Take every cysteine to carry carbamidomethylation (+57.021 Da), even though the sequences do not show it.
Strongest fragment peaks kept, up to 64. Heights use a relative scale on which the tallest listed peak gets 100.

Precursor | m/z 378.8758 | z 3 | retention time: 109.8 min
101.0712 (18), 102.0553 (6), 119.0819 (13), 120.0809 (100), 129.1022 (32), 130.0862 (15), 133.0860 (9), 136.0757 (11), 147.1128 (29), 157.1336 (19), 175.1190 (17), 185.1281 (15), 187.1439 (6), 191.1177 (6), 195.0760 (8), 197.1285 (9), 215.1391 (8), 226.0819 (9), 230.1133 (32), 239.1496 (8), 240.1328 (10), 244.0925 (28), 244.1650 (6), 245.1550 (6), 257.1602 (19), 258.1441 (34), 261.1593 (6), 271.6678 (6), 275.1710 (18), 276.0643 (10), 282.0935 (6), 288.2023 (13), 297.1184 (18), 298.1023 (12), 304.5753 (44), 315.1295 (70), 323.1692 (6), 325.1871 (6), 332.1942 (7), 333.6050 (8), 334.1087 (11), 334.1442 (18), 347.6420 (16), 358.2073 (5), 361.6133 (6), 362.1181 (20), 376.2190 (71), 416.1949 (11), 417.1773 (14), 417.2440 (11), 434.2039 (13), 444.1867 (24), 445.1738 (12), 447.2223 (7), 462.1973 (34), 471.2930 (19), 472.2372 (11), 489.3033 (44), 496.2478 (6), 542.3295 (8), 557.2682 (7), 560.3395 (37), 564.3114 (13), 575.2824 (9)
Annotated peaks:
147.1128: y1
275.1710: y2
376.2190: y3
489.3033: y4
245.1550: y4++
560.3395: y5
244.0925: b2
315.1295: b3
462.1973: b4
575.2824: b5
129.1022: y1-H2O
130.0862: y1-NH3
257.1602: y2-H2O
258.1441: y2-NH3
358.2073: y3-H2O
471.2930: y4-H2O
542.3295: y5-H2O
271.6678: y5-H2O++
226.0819: b2-H2O
297.1184: b3-H2O
298.1023: b3-NH3
444.1867: b4-H2O
445.1738: b4-NH3
557.2682: b5-H2O
101.0712: a1
434.2039: a4
157.1336: int LA-CO
185.1281: int LA
187.1439: int LT-CO
197.1285: int LT-H2O
215.1391: int LT
230.1133: int TQ
261.1593: int FL
332.1942: int AFL
447.2223: int DAFL
120.0809: imm. F
Best match: QDAFLALTQK
Confidence: 99%
Molecular formula: C51H83N13O16
Theoretical neutral mass: 1133.6081 Da
Mass error: -2.2 ppm
Explained intensity: 71%
Bonds covered: 8 of 9
Observed mass: 1133.606 Da
Residues whose order the peaks leave open: Q1-D2

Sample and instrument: Organism of origin: Homo sapiens. Conditions of this sample: material: colorectal tissue, microdissected cells (FFPE); clinical group: adenoma. The digesting enzyme was trypsin. Fragmentation mode: HCD.